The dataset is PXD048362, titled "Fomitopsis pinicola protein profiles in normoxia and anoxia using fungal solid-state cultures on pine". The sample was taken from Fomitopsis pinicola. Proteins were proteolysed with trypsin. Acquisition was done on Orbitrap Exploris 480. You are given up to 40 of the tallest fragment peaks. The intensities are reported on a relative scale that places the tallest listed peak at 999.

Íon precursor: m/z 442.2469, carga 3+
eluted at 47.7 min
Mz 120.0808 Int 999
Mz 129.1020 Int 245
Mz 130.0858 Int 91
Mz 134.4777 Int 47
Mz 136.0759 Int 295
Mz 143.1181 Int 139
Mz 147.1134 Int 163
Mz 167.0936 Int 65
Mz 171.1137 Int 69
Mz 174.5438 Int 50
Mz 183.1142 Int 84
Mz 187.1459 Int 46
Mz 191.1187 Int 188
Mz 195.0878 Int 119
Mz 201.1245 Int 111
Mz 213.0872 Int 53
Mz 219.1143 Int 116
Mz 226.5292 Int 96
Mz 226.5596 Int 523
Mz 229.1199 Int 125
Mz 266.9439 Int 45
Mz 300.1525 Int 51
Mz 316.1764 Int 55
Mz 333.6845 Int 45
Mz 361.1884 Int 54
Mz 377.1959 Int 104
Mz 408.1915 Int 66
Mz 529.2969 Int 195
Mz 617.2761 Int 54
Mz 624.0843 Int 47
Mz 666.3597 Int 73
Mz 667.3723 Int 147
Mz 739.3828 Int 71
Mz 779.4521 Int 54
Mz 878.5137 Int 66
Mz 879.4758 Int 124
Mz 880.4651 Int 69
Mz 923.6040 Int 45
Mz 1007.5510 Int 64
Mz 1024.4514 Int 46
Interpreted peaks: 120.0808: immonium F, 129.1020: y1-H2O, 130.0858: y1-NH3, 143.1181: internal AV-CO, 147.1134: y1, 171.1137: internal AV, 191.1187: a2, 201.1245: internal VE-CO, 213.0872: internal PD, 219.1143: b2, 229.1199: internal VE, 333.6845: y6++, 529.2969: y5, 666.3597: y6, 779.4521: y7, 878.5137: y8, 1007.5510: y9
Best hit: FAVEVIHPDAVK
Certainty: very high, 99%
Modifications: none | Calculated mass: 1323.7187 Da | Mass error: +0.1 ppm | Backbone bonds with an ion: 7 of 11 | Protein match: Cytochrome b5 heme-binding domain-containing protein (FOMPIDRAFT_1028852, S8FPH1) | Protein positions: 132-143 | Precursor neutral mass: 1323.719 Da | Order taken from the database: F1-A2, P8-V11